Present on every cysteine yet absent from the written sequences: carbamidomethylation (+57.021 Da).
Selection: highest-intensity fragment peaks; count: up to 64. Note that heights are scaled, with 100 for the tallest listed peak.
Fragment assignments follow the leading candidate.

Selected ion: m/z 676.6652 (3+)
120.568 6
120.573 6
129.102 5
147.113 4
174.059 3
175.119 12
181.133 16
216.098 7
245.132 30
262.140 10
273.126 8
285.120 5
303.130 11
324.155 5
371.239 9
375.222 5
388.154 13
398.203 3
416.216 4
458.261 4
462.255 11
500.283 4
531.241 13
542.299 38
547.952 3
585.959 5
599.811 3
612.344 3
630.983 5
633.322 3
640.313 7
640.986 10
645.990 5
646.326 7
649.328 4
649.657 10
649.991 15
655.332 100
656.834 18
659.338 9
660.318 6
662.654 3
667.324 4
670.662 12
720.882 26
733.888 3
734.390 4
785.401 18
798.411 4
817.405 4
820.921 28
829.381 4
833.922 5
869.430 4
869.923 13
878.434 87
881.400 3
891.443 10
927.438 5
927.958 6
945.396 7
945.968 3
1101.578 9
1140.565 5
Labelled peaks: 174.059: b1 | 175.119: y1 | 245.132: a2 | 273.126: b2 | 324.155: b3-CH4SO | 371.239: y3 | 388.154: b3 | 500.283: y4 | 542.299: y9^2 | 585.959: y15^3 | 599.811: y10^2 | 655.332: parent-CH4SO^3 | 656.834: y11^2 | 670.662: parent-H2O^3 | 720.882: y12^2 | 785.401: y13^2 | 820.921: y14^2 | 829.381: b14^2 | 869.430: y15-H2O^2 | 869.923: y15-NH3^2 | 878.434: y15^2 | 881.400: b8-CH4SO | 927.438: b16^2 | 945.396: b8
Rank 1: [Delta:H(2)C(2)]-M[Oxidation]VDAEKNDANIREEPVR (prob. 0.90)
Error: -0.2 ppm | Intensity explained: 64% | Bonds covered: 11 of 16 | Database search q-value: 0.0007 | Protein: Condensin complex subunit 1 (dpy-28, Q9U2M1) | Protein's organism: Caenorhabditis elegans | Residues whose order the peaks leave open: A9-E13, P15-V16

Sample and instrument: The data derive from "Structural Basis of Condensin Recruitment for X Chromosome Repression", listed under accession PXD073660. Sample from Caenorhabditis elegans. Conditions of this sample: treatment: BS3 cross-linking; dose: 0.5 mM BS3; extract: in-gel trypsin digest of cross-linked bands. The proteins were cleaved with trypsin. What were the spectra measured on? Orbitrap Ascend.